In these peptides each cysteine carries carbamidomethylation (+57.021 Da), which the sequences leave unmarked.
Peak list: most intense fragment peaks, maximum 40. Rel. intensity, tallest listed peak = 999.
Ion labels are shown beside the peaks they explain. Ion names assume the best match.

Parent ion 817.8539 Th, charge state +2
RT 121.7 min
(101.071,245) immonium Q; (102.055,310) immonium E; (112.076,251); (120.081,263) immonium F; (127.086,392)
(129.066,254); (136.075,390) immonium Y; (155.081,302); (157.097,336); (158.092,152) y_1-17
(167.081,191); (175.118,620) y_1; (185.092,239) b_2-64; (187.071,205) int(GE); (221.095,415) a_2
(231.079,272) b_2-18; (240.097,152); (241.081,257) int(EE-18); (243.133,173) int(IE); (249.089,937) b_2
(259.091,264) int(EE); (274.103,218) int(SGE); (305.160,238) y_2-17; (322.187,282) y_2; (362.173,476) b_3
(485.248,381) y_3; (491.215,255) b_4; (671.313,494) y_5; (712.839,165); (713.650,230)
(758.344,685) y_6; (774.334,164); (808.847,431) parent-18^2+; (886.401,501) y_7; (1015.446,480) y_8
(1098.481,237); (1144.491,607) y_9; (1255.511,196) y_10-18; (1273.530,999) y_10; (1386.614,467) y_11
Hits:
  M[+15.9949]TIEEEQSGEYFR | very strong
Precursor error: +0.1 ppm
Explained intensity: 81%
Cleavages seen: 10 of 12
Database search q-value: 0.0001
Observed mass: 1633.693 Da
Stretches of unproven order: M1-T2, G9-E10

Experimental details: This one is from Brugia malayi. Experimental condition: material: whole worms; time: adult male; treatment: PNGase F deglycosylation in 18O water; extract: total tryptic peptides (no enrichment). For digestion, trypsin was used. The mass spectrometer was Q Exactive.